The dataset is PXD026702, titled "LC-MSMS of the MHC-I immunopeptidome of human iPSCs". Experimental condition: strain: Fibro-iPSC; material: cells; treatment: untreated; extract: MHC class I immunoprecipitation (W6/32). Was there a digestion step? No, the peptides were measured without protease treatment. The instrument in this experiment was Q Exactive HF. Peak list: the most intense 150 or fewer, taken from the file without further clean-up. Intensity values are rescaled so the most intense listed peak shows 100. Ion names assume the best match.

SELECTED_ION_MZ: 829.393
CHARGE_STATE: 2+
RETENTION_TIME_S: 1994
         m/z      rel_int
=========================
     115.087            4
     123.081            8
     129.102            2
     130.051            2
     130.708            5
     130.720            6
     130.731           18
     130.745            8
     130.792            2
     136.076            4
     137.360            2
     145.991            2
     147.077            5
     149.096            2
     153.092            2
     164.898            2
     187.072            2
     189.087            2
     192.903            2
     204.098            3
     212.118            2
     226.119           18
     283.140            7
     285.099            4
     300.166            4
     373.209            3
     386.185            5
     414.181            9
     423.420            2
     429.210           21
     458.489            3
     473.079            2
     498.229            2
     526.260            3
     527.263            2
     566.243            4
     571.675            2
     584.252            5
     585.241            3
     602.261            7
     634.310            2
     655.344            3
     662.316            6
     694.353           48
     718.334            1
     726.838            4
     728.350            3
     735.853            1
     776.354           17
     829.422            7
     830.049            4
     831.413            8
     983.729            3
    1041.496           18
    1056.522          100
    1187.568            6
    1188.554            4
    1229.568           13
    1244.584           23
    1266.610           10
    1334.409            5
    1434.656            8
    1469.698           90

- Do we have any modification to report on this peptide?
  No reportable modification.

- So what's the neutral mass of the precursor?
  It is 1656.771 Da, since (m/z − 1.00728) × 2 gives that value.

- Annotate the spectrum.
  y1: 147.077
y2: 204.098
y4: 429.210
y7: 694.353
y8: 831.413
y10: 1056.522
y11: 1187.568
y12: 1244.584
y14: 1469.698
b2: 189.087
b6: 602.261
b12: 1229.568
y1-NH3: 130.051
y2-NH3: 187.072
y14-NH3++: 726.838
b6-H2O: 584.252
b6-NH3: 585.241
internal PQ: 226.119
internal PQG: 283.140
internal PQGM: 414.181

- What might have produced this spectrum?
  * TSPQGMPQHPPAPQGQ (99%)

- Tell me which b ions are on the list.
  b2, b6 and b12.

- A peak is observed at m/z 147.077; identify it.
  m/z 147.077 is labelled y1, which refers to the last residue (Q), charge 1+.

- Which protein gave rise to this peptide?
  Far upstream element-binding protein 1 (FUBP1, Q96AE4), residues 629 to 644.

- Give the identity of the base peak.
  m/z: 1056.522 | Ion: y10 | Description: the last 10 residues (PQHPPAPQGQ), charge 1+